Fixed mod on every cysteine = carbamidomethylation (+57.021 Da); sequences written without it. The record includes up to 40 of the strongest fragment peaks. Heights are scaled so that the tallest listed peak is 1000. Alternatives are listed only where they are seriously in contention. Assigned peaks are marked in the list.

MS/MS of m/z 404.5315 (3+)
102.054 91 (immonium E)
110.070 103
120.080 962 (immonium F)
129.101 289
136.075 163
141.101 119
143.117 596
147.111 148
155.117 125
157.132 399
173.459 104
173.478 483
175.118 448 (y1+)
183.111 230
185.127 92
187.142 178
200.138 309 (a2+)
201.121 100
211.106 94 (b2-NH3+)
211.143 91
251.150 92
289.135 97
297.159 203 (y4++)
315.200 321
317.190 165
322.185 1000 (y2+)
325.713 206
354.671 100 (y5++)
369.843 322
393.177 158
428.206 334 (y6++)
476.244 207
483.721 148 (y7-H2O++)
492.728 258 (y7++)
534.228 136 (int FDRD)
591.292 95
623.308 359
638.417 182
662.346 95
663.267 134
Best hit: NLEFDRDFR (99%)
Molecular formula: C53H78N16O17; Mass error: -0.3 ppm; From protein: Unconventional myosin-Id (ROHU_031326, A0A498LMR6); Location: 450-458; Protein's organism: Labeo rohita; Measured neutral mass: 1210.573 Da

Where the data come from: This sample is of Labeo rohita origin. Conditions of this sample: material: intestine tissue; treatment: vehicle (PBS injection); time: 48 hours post infection. Digestion protease: trypsin. The instrument was Orbitrap Fusion, and the fragmentation method was HCD.